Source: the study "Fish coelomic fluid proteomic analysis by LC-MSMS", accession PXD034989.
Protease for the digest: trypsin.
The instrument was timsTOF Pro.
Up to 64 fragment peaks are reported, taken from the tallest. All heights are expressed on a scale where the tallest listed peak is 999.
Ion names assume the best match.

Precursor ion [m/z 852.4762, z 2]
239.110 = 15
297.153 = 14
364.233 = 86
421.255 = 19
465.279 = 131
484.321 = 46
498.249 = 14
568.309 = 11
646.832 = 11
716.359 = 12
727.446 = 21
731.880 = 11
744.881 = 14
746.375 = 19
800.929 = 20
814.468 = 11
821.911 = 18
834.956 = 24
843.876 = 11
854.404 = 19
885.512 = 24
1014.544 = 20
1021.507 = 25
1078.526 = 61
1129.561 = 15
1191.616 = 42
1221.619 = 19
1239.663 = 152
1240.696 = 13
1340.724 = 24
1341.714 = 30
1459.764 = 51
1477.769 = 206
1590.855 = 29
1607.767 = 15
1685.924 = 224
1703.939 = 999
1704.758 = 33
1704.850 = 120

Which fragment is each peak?
mz,ion
484.321,y4
727.446,y7
814.468,y8
885.512,y9
1014.544,y10
1239.663,y12
1340.724,y13
1477.769,y14
1590.855,y15
364.233,b3
465.279,b4
1459.764,y14-H2O
1703.939,precursor

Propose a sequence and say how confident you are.
LLHTPQEASSGVPIVR - 99%